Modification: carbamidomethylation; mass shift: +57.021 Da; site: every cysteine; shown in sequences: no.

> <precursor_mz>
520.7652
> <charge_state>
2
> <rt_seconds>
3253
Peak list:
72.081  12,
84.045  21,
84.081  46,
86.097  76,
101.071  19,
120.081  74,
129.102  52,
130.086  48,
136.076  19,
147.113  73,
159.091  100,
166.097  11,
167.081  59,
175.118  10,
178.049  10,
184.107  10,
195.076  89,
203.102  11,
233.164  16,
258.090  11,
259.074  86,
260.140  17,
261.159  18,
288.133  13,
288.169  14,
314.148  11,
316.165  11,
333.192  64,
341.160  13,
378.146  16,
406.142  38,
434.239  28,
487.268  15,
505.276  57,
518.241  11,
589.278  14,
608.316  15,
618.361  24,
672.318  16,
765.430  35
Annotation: 147.11 y1; 333.19 y2; 434.24 y3; 505.28 y4; 618.36 y5; 765.43 y6; 129.10 y1-H2O; 130.09 y1-NH3; 316.17 y2-NH3; 487.27 y4-H2O; 258.09 b2-H2O; 259.07 b2-NH3; 406.14 b3-NH3; 518.24 b4-H2O; 589.28 b5-H2O; 101.07 a1; 233.16 internal-FL-CO; 260.14 internal-TW-CO; 261.16 internal-FL; 288.13 internal-TW; 84.05 immonium Q-NH3; 84.08 immonium K-NH3; 86.10 immonium L/I; 120.08 immonium F; 159.09 immonium W
Putative peptide: QM[Oxidation]FLATWK (confidence 99%)
PTMs: oxidation on M2
Formula: C49H73N11O12S
Error: -0.2 ppm
Intensity explained: 75%
Bonds covered: 6 of 7
Protein: AP-1 complex subunit beta-1 (AP1B1, Q10567)
Observed mass: 1039.516 Da
Residues whose order the peaks leave open: Q1-M2

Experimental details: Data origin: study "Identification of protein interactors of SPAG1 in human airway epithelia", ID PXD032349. Taxon: Homo sapiens. The study seeks the protein interaction partners of the dynein axonemal assembly factor SPAG1 in human airway epithelia, to understand its role in assembling ciliary dynein arms and in primary ciliary dyskinesia. SPAG1 was immunoprecipitated and the co-purified proteins were identified by LC-MS/MS in three separate acquisition batches. SPAG1 immunoprecipitates were run briefly into SDS-PAGE, reduced, alkylated and digested with trypsin in gel, then desalted on C18. They were analysed by nanoLC (C18, 120 min) on a Q Exactive HF with data-dependent top-15 HCD. Digest: trypsin. Tandem mass spectra were obtained on Q Exactive HF by means of HCD fragmentation.